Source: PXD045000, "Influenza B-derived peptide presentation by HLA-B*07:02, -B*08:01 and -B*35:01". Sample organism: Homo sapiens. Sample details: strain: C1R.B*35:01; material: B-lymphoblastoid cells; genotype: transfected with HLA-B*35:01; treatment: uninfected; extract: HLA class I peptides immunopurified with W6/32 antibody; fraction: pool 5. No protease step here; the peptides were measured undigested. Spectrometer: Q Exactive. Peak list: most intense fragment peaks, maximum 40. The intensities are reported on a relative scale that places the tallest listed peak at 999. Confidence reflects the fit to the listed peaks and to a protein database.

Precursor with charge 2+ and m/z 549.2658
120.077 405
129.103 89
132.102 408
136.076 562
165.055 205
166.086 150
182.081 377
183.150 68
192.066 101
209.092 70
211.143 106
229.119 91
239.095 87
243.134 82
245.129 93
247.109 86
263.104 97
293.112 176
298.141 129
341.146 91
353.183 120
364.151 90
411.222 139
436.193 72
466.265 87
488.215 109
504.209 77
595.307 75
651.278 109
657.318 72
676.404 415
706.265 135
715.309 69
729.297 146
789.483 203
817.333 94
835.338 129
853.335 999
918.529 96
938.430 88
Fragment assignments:
853.335: b7
136.076: immonium Y
132.102: y1
706.265: internal PDQYSD
488.215: b4
651.278: b5
245.129: b2
341.146: internal PDQ
504.209: internal PDQY
First choice: FPDQYSDIL
Est. probability: 99%
Modifications: none | Precursor error: +8.5 ppm | Share of listed intensity explained: 38% | From protein: Ectopic P granules protein 5 homolog (EPG5, Q9HCE0) | Neutral mass: 1096.517 Da | Stretches of unproven order: F1-P2, D3-Q4, S6-D7